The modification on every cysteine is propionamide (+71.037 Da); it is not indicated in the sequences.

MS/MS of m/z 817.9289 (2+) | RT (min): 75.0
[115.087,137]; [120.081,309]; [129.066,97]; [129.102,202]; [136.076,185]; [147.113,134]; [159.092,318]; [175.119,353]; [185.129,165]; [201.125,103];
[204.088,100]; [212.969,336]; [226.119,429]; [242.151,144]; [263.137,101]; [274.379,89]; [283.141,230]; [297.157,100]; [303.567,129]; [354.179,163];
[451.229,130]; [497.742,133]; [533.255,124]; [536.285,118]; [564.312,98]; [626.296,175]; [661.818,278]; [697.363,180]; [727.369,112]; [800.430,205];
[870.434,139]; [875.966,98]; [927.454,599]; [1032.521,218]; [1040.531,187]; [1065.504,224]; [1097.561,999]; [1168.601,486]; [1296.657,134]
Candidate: LAGPQAGLGE[Methyl]YLFER - 0.90
Chemical formula: C75H115N19O22
Theoretical neutral mass: 1633.8464 Da
Share of listed intensity explained: 62%
Measured neutral mass: 1633.843 Da
Stretches of unproven order: L1-A2, F13-E14
What each peak is:
[115.087,137] ?; [120.081,309] immonium F; [129.066,97] internal-AG; [129.102,202] ?; [136.076,185] immonium Y; [147.113,134] ?; [159.092,318] ?; [175.119,353] y1; [185.129,165] b2; [201.125,103] ?;
[204.088,100] ?; [212.969,336] ?; [226.119,429] internal-PQ; [242.151,144] b3; [263.137,101] ?; [274.379,89] ?; [283.141,230] internal-GPQ; [297.157,100] internal-PQA; [303.567,129] ?; [354.179,163] internal-AGPQ;
[451.229,130] y3; [497.742,133] ?; [533.255,124] ?; [536.285,118] ?; [564.312,98] y4; [626.296,175] ?; [661.818,278] ?; [697.363,180] y12^2; [727.369,112] y5; [800.430,205] ?;
[870.434,139] y6; [875.966,98] ?; [927.454,599] y7; [1032.521,218] ?; [1040.531,187] y8; [1065.504,224] ?; [1097.561,999] y9; [1168.601,486] y10; [1296.657,134] y11

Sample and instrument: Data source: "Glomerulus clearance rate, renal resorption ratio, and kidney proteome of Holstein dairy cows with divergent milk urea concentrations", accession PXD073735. Organism of origin: Bos taurus. Conditions of this sample: strain: German Holstein; material: kidney cortex and medulla; medium: total mixed ration, 15% crude protein. The enzyme used for digestion was trypsin. The measurements were made on Q Exactive HF.